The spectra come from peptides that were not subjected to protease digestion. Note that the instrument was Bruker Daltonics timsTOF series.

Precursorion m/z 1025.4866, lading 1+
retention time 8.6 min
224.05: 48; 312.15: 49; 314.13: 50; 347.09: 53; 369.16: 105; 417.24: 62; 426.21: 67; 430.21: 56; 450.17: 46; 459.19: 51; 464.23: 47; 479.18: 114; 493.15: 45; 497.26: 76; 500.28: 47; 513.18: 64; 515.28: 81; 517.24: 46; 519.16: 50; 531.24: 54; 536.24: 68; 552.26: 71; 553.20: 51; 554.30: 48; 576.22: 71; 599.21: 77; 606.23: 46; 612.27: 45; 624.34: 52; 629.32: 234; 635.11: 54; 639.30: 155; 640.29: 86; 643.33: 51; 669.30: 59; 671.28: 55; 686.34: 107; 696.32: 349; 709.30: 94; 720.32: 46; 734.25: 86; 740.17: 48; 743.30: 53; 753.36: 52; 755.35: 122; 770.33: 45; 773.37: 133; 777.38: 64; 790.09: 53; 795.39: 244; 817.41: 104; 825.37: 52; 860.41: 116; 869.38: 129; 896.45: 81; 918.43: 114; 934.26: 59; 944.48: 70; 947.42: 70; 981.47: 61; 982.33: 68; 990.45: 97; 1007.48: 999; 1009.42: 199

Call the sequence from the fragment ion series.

At charge 1+, a precursor m/z of 1025.4866 gives a neutral mass of 1024.479 Da.

y ions, from the C-terminus, starting at water plus a proton (19.018):
y? 639.30: +620.28 = an unassigned stretch
y? 696.32: +57.02 = G
y? 795.39: +99.07 = V
y? 896.45: +101.06 = T
Going from the last y ion to the whole peptide (MH+): 129.04 = E

b ions, from the N-terminus, starting at a proton (1.007):
b? 515.28: +514.27 = an unassigned stretch
b? 629.32: +114.04 = N
b? 686.34: +57.02 = G
b? 773.37: +87.03 = S
b? 860.41: +87.04 = S
What remains between the final b ion and the whole peptide (MH+, less water)? 147.07 = F

Given the precursor mass, the b ion at 515.28 and the y ion at 639.30 break bonds that are 128.09 apart: K

The match is the peptide ETVGKNGSSF. Its calculated mass is 1024.483 Da.

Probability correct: 0.99
Explained peaks: y6 (639.30), y7 (696.32), y8 (795.39), y9 (896.45), b5 (515.28), b6 (629.32), b7 (686.34), b8 (773.37), b9 (860.41), y8-H2O (777.38), b5-H2O (497.26), b7-NH3 (669.30), b8-H2O (755.35), p-H2O (1007.48)